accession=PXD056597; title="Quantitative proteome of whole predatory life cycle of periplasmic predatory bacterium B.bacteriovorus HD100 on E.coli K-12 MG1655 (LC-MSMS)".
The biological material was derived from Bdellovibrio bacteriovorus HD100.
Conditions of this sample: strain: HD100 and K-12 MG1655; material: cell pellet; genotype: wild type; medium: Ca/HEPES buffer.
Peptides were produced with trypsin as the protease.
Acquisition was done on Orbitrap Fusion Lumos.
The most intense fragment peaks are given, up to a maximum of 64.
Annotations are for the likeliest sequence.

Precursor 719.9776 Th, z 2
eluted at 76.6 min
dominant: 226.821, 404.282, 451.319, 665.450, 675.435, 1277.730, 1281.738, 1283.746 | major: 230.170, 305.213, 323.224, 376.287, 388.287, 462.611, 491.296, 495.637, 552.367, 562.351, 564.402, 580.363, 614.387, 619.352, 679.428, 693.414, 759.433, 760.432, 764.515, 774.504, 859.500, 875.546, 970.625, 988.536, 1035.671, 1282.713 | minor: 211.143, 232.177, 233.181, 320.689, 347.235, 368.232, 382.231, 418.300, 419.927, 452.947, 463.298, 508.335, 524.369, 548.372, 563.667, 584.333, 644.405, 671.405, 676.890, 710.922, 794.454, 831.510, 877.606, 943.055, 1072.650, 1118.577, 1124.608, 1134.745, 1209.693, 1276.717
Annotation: 451.319 [y1 +K[+304.2071]], 564.402 [y2 +L], 665.450 [y3 +T], 764.515 [y4 +V], 877.606 [y5 +L], 1035.671 [y7 +SA], 404.282 [b1 +[+304.2071]-V], 562.351 [b3 +SA], 675.435 [b4 +L], 774.504 [b5 +V], 875.546 [b6 +T], 970.625 [b7-H2O], 376.287 [a1], 305.213 [cleaved tag]
Interpretation: [+304.2071]-VSALVTLK[+304.2071] (confident)
Modifications: a TMTpro tag on the N-terminus and a TMTpro tag on K8
Elemental formula: C54[13C]14H121N11[15N]4O17
Calculated mass: 1437.9416 Da
Precursor mass error: -0.7 ppm
Explained intensity: 36%
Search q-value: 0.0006
Protein: tRNA (guanine-N(1)-)-methyltransferase (trmD, Q6ML97)
Neutral mass: 1437.941 Da